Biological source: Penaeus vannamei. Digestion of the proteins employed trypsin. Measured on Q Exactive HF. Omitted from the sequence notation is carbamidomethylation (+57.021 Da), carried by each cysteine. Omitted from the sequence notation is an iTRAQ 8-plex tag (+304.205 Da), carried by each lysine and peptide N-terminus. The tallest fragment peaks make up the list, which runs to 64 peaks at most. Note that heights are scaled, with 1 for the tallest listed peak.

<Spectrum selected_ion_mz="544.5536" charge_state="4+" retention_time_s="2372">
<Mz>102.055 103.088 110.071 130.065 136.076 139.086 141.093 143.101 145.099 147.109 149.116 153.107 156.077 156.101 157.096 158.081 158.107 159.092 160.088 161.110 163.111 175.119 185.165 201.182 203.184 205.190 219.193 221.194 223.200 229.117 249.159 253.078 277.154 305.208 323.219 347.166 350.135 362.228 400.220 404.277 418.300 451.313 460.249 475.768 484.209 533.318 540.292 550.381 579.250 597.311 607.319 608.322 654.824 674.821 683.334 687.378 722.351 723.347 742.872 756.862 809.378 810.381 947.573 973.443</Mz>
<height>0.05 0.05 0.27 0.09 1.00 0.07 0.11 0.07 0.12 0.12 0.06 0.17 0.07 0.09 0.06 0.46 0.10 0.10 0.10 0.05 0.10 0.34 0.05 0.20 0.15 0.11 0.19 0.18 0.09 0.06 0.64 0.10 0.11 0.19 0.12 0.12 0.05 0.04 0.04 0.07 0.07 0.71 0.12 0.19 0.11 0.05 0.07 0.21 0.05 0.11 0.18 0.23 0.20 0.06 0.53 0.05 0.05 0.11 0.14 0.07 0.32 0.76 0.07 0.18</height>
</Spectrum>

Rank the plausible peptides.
{"RFQVDENDGFLVK": "99%"}

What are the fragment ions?
102.055 (imm. E), 451.313 (y1), 475.768 (b5++), 540.292 (b6++), 550.381 (y2), 597.311 (b7++), 654.824 (b8++), 674.821 (b9-NH3++), 683.334 (b9++), 756.862 (b10++)

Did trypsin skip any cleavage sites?
1, after R1.

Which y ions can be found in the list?
y1 and y2.

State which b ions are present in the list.
b5, b6, b7, b8, b9 and b10.